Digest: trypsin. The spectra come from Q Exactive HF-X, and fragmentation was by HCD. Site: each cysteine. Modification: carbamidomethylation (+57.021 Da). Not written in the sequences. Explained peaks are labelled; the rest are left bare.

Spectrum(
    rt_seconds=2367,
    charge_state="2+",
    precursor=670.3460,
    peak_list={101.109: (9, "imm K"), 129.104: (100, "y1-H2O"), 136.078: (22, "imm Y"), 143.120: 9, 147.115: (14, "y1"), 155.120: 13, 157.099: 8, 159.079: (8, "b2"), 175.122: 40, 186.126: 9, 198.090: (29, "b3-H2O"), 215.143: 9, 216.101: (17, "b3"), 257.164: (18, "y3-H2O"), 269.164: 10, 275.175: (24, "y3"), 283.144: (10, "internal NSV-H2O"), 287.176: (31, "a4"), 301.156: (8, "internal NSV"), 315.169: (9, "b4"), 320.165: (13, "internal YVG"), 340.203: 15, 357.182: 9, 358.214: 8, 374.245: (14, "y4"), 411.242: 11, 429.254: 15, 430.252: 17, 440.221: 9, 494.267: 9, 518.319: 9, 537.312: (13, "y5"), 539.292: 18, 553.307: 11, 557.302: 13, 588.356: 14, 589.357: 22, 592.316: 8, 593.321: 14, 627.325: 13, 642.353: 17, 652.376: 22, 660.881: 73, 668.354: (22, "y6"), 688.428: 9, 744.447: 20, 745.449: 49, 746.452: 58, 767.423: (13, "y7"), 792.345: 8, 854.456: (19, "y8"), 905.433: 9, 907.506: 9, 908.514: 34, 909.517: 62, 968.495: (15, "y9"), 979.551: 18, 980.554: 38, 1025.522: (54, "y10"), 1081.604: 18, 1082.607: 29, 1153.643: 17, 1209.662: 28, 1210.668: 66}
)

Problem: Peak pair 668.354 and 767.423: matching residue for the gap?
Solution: The difference is 99.069, which corresponds to valine (V), residue mass 99.068.

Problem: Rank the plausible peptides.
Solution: ASGVGNSVMYVGAK (high, 99%)